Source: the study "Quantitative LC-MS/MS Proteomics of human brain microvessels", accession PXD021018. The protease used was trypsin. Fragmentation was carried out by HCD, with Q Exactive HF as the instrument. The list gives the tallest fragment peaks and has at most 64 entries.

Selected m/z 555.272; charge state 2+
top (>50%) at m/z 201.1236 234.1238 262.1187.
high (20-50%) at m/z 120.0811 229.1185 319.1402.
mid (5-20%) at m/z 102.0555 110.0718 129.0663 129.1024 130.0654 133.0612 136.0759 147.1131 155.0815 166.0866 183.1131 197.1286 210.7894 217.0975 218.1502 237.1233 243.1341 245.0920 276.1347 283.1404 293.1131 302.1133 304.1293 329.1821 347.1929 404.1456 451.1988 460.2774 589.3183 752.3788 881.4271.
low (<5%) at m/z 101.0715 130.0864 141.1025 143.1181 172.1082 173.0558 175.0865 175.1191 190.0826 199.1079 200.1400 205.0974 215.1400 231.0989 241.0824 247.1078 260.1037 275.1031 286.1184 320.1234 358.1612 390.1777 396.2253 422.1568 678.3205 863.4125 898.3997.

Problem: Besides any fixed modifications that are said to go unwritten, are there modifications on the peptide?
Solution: No, none to report.

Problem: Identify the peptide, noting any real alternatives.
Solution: DLEYELEAK
Match confidence: very high

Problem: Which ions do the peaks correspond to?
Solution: {"201.1236": "a2", "229.1185": "b2", "136.0759": "immonium Y", "752.3788": "y6", "218.1502": "y2", "460.2774": "y4", "881.4271": "y7", "129.1024": "y1-H2O", "102.0555": "immonium E", "329.1821": "y3-H2O", "404.1456": "int(EYE-H2O)", "589.3183": "y5", "147.1131": "y1", "347.1929": "y3", "130.0864": "y1-NH3", "422.1568": "int(EYE)", "200.1400": "y2-H2O", "863.4125": "y7-H2O", "358.1612": "b3"}

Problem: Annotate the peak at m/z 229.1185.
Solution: Ion: b2. m/z: 229.1185. Corresponds to the first 2 residues (DL), charge 1+.